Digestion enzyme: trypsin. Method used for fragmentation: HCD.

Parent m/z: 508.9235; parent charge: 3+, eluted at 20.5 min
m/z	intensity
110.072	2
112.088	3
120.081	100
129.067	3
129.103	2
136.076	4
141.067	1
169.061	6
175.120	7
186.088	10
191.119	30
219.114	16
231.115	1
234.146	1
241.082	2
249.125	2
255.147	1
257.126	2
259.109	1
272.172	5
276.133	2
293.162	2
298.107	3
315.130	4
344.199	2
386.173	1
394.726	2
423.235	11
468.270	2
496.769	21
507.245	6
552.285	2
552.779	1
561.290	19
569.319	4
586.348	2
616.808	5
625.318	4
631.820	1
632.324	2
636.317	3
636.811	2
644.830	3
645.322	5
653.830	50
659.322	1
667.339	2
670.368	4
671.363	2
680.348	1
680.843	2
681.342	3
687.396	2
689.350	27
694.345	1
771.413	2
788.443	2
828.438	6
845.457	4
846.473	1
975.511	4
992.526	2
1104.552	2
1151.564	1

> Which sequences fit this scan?
1) FAGQEFGTTTGRPR, 0.99

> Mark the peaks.
| m/z | ion |
|---|---|
| 175.120 | y1 |
| 272.172 | y2 |
| 586.348 | y5 |
| 687.396 | y6 |
| 344.199 | y6^2+ |
| 788.443 | y7 |
| 394.726 | y7^2+ |
| 845.457 | y8 |
| 423.235 | y8^2+ |
| 992.526 | y9 |
| 496.769 | y9^2+ |
| 561.290 | y10^2+ |
| 625.318 | y11^2+ |
| 653.830 | y12^2+ |
| 689.350 | y13^2+ |
| 219.114 | b2 |
| 276.133 | b3 |
| 255.147 | y2-17 |
| 468.270 | y4-17 |
| 569.319 | y5-17 |
| 670.368 | y6-17 |
| 771.413 | y7-17 |
| 828.438 | y8-17 |
| 975.511 | y9-17 |
| 1104.552 | y10-17 |
| 552.285 | y10-18^2+ |
| 552.779 | y10-17^2+ |
| 616.808 | y11-17^2+ |
| 644.830 | y12-18^2+ |
| 645.322 | y12-17^2+ |
| 680.348 | y13-18^2+ |
| 680.843 | y13-17^2+ |
| 191.119 | a2 |
| 129.067 | int AG |
| 186.088 | int GQ |
| 257.126 | int AGQ |
| 315.130 | int GQE |
| 112.088 | R-17 immonium |
| 120.081 | F immonium |
| 681.342 | y13-17^2+ iso1 |

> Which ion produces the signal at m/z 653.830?
Peak at m/z 653.830, assigned y12^2+: the last 12 residues (GQEFGTTTGRPR), charge 2+.

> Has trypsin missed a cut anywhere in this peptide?
None were missed.

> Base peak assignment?
Assignment for m/z 120.081: F immonium, i.e. the immonium ion of phenylalanine.

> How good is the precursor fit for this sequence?
Calculation gives m/z 508.9233, hence an error of +0.4 ppm.